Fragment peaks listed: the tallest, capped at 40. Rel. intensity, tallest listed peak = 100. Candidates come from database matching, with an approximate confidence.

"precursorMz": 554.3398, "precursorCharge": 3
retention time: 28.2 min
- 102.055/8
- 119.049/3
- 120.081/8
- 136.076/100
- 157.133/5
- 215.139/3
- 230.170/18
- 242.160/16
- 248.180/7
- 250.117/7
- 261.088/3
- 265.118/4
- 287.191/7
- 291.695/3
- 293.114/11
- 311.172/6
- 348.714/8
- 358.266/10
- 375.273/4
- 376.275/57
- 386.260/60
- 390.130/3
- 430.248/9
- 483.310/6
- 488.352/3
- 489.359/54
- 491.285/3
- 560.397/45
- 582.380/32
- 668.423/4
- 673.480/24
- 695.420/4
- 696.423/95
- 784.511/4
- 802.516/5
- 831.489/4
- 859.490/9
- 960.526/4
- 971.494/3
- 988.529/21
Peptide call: [TMT6plex]-GVPVNYELALK[TMT6plex] (near certain, 99%)
Error: +0.6 ppm; Intensity explained: 86%; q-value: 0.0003; Source protein: Protein sel-1 homolog 1 (SEL1L, A0A8V0XTH6); Position in protein: 437-447; Precursor neutral mass: 1659.998 Da
Explained peaks: E immonium (102.055), Y immonium (136.076), intact tag (230.170), internal-YE-CO (265.118), b1 (287.191), internal-YE (293.114), internal-PVN (311.172), a2 (358.266), y1 (376.275), b2 (386.260), b3 (483.310), y2 (489.359), y3 (560.397), b4 (582.380), y4 (673.480), b5 (696.423), y5-H2O (784.511), y5 (802.516), a6 (831.489), b6 (859.490), b7-NH3 (971.494), b7 (988.529)

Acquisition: Sample origin: Gallus gallus. The sample: strain: specific-pathogen-free chicken; material: bursa of Fabricius; fraction: 8. Enzyme used for proteolysis: trypsin. Instrument and fragmentation method: Q Exactive Plus, HCD.